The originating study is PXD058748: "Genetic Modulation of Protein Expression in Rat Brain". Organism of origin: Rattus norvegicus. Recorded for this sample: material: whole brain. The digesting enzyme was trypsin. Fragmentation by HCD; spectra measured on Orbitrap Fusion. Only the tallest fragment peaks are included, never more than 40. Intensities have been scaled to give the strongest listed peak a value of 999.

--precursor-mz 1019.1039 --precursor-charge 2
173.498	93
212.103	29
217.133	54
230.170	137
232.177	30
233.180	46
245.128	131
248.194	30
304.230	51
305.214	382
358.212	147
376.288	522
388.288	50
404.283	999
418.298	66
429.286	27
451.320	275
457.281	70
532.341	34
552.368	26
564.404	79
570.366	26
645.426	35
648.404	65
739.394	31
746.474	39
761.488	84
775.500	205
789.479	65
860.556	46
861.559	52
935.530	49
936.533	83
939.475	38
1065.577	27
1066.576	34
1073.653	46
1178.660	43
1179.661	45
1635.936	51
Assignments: 212.10: internal PN, 217.13: internal PF-CO, 245.13: internal PF, 305.21: intact tag, 358.21: internal PFL, 376.29: a1, 404.28: b1, 451.32: y1, 457.28: internal PFLV, 564.40: y2, 570.37: internal PFLVL, 648.40: b3, 761.49: b4, 775.50: y4, 860.56: b5, 935.53: y5
Plausible peptides:
#1 [TMTpro]-VPFLVLEC[Carbamidomethyl]PNLK[TMTpro] | 99%
PTMs: a TMTpro tag on the N-terminus, carbamidomethylation on C8 and a TMTpro tag on K12 | Molecular formula: C83[13C]14H159N17[15N]4O23S | Calculated monoisotopic mass: 2036.1990 Da | Explained intensity: 73% | Bonds covered: 8 of 11 | Measured neutral mass: 2036.193 Da